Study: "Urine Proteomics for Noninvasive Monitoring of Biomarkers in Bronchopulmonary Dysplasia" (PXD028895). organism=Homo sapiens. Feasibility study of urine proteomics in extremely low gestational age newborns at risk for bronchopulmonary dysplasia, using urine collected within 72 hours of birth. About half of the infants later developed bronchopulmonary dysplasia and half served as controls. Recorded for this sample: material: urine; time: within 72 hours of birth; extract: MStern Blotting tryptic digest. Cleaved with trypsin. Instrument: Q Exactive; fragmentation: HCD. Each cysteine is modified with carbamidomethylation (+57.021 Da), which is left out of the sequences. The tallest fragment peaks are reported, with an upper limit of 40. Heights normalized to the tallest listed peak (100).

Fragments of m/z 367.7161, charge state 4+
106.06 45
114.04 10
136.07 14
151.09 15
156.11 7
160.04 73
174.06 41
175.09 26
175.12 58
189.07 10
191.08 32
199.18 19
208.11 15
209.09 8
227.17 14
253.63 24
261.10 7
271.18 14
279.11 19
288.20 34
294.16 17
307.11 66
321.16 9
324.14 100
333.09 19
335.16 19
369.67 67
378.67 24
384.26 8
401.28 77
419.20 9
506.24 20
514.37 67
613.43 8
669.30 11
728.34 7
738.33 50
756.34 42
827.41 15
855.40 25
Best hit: RHPDYSVVLLLR (confident)
Molecular formula: C67H110N20O17 | Mass error: -0.3 ppm | Matched intensity: 56% | Backbone bonds with an ion: 9 of 11 | Source protein: Albumin (ALB, P02768) | Position in protein: 361-372 | Organism: Homo sapiens | Order not shown by the fragments: R1-H2, P3-D4
Fragment matches: 175.12 = y1; 288.20 = y2; 401.28 = y3; 514.37 = y4; 613.43 = y5; 294.16 = b2; 506.24 = b4; 253.63 = b4 2+; 669.30 = b5; 335.16 = b5 2+; 756.34 = b6; 378.67 = b6 2+; 855.40 = b7; 271.18 = y2-NH3; 384.26 = y3-NH3; 738.33 = b6-H2O; 369.67 = b6-H2O 2+; 419.20 = b7-H2O 2+; 827.41 = a7; 199.18 = internal LL-CO; 227.17 = internal LL; 136.07 = imm(Y)